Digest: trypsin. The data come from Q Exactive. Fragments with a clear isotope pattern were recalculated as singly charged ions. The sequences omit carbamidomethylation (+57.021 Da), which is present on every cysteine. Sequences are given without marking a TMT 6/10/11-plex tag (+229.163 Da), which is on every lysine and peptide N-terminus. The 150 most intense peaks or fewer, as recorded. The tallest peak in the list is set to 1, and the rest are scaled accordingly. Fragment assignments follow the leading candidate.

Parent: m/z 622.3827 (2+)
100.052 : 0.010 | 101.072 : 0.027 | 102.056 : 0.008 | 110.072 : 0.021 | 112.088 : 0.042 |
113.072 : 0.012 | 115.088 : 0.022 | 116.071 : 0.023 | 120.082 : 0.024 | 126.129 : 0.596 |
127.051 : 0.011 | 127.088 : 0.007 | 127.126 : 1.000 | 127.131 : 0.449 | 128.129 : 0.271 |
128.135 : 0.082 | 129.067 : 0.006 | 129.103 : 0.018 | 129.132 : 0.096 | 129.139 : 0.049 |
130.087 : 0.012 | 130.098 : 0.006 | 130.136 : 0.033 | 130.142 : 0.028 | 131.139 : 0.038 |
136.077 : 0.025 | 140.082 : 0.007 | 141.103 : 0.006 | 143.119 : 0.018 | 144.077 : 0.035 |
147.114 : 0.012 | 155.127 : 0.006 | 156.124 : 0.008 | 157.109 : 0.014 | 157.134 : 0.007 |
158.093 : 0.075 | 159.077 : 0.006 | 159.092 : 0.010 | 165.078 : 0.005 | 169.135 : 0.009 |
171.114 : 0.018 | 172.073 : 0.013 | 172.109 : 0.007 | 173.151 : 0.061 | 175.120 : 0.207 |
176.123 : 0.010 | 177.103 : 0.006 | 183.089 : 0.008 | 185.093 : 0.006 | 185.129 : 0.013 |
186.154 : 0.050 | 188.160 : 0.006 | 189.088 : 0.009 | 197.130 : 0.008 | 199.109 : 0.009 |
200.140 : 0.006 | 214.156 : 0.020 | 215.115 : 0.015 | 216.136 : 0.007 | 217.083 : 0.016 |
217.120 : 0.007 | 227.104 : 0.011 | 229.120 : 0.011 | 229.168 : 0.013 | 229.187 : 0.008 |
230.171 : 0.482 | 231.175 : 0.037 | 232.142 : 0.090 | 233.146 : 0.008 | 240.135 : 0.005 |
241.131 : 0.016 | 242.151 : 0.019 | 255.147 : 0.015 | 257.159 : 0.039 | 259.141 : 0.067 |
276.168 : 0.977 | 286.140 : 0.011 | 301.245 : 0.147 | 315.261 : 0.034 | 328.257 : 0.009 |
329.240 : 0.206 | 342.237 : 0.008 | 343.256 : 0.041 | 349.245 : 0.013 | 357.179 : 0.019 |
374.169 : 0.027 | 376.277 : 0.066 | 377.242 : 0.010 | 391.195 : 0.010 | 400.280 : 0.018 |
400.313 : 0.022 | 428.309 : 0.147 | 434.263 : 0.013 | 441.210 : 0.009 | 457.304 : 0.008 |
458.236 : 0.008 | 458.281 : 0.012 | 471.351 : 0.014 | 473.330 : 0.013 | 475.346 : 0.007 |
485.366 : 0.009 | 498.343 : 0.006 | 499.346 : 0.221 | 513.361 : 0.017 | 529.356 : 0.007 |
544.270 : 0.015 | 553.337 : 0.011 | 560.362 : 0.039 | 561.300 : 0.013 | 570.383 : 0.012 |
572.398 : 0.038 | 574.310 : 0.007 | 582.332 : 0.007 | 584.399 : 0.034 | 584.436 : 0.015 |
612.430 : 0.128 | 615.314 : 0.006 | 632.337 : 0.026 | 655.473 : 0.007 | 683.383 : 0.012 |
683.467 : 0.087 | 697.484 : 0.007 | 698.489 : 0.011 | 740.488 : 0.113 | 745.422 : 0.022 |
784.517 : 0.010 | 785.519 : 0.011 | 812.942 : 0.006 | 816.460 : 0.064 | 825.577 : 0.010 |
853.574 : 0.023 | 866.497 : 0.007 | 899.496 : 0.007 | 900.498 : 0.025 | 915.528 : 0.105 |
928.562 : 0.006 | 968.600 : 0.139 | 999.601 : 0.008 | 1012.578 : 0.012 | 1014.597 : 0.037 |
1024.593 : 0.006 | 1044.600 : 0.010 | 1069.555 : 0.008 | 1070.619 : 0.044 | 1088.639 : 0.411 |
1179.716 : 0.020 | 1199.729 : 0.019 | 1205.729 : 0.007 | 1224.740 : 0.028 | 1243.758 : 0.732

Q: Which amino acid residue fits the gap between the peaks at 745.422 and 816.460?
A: The spacing of 71.038 matches alanine (A), whose residue mass is 71.037.

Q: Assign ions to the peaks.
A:
101.072  int AG-CO
112.088  immonium R-NH3
126.129  reporter ion
127.126  reporter ion
127.131  reporter ion
128.129  reporter ion
128.135  reporter ion
129.067  int AG
129.132  reporter ion
129.139  reporter ion
130.136  reporter ion
130.142  reporter ion
131.139  reporter ion
143.119  int VA-CO
157.109  y1-H2O
157.134  int AI-CO
158.093  y1-NH3
171.114  int VA
175.120  y1
176.123  y1 M+1
185.129  int AI
189.088  int DT-CO
217.083  int DT
229.120  int ID
230.171  tag ion
231.175  tag ion M+1
242.151  int IAG
259.141  y2-NH3
276.168  y2
286.140  int GID
301.245  a1
329.240  b1
357.179  int AGID
374.169  y3-NH3
391.195  y3
400.313  a2
428.309  b2
471.351  a3
499.346  b3
544.270  y5-NH3
561.300  y5
584.436  a4
612.430  b4
615.314  y6-NH3
632.337  y6
655.473  a5
683.467  b5
740.488  b6
745.422  y7
816.460  y8
825.577  a7
853.574  b7
915.528  y9
968.600  b8
1243.758  precursor

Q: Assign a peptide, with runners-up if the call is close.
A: VVAIAGIDTR
Reliability: confident

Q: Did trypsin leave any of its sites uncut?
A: The peptide contains none.

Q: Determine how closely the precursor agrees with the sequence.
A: The calculated m/z comes out at 622.3822, for an error of +0.8 ppm.

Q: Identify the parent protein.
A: Carbamoyl phosphate synthase small chain (carA, Q0K8X8), residues 110 to 119.